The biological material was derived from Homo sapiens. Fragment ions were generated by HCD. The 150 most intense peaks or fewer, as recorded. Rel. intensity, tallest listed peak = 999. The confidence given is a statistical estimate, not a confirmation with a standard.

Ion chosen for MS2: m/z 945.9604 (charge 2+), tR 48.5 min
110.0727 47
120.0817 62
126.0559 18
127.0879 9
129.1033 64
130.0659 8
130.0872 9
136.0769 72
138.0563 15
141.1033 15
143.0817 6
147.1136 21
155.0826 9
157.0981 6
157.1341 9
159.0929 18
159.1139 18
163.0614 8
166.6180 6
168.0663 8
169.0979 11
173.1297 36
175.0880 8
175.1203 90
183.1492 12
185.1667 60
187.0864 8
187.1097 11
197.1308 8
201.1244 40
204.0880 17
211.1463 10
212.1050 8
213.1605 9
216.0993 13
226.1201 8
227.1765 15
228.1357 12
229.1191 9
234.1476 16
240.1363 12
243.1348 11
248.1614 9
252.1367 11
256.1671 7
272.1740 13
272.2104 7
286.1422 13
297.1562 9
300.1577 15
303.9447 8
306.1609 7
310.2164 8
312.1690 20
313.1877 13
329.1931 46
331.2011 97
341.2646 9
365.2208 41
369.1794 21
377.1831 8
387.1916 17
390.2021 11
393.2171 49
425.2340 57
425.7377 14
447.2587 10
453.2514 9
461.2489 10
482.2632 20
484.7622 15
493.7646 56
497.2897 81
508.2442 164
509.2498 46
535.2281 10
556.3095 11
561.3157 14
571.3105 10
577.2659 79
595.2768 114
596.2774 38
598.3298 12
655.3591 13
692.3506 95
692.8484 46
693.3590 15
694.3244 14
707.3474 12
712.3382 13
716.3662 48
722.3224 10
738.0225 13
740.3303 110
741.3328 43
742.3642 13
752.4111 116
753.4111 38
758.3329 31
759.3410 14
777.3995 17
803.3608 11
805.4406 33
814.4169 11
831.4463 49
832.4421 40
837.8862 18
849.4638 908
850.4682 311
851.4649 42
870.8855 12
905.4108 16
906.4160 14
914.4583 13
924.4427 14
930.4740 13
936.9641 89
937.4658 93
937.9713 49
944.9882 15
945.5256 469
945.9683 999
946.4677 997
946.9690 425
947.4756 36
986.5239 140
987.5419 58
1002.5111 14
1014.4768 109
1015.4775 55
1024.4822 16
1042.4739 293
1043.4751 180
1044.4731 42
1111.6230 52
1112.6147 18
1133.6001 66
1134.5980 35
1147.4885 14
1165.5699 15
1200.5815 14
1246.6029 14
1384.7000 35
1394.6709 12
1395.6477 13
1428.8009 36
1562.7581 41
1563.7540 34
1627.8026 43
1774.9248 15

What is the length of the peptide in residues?
Number of residues: 18.

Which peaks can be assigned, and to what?
175.1203: y1
329.1931: y3
497.2897: y5
598.3298: y6
655.3591: y7
752.4111: y8
849.4638: y9
425.2340: y9 2+
986.5239: y10
493.7646: y10 2+
1133.6001: y11
692.3506: y13 2+
393.2171: b4
508.2442: b5
595.2768: b6
758.3329: b7
905.4108: b8
1042.4739: b9
1562.7581: b15
312.1690: y3-NH3
831.4463: y9-H2O
484.7622: y10-H2O 2+
577.2659: b6-H2O
740.3303: b7-H2O
252.1367: a3
365.2208: a4
1014.4768: a9
936.9641: p-H2O 2+
945.9683: p 2+
127.0879: internal PG-CO
141.1033: internal PA-CO
155.0826: internal PG
169.0979: internal PA
201.1244: internal LD-CO
226.1201: internal APG
229.1191: internal LD
300.1577: internal ALD
387.1916: internal ALDS
110.0727: imm. H
120.0817: imm. F
136.0769: imm. Y
425.7377: y9 2+ iso1
509.2498: b5 iso1
596.2774: b6 iso1
692.8484: y13 2+ iso1
741.3328: b7-H2O iso1
753.4111: y8 iso1
759.3410: b7 iso1
832.4421: y9-H2O iso1
850.4682: y9 iso1
851.4649: y9 iso2
906.4160: b8 iso1
937.4658: p-H2O 2+ iso1
937.9713: p-H2O 2+ iso2
946.4677: p 2+ iso1
946.9690: p 2+ iso2
947.4756: p 2+ iso3
1015.4775: a9 iso1
1043.4751: b9 iso1
1044.4731: b9 iso2
1134.5980: y11 iso1
1563.7540: b15 iso1

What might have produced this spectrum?
(pyro)-QPALDSYFHPPGTPAPGR
Certainty: very high, 99%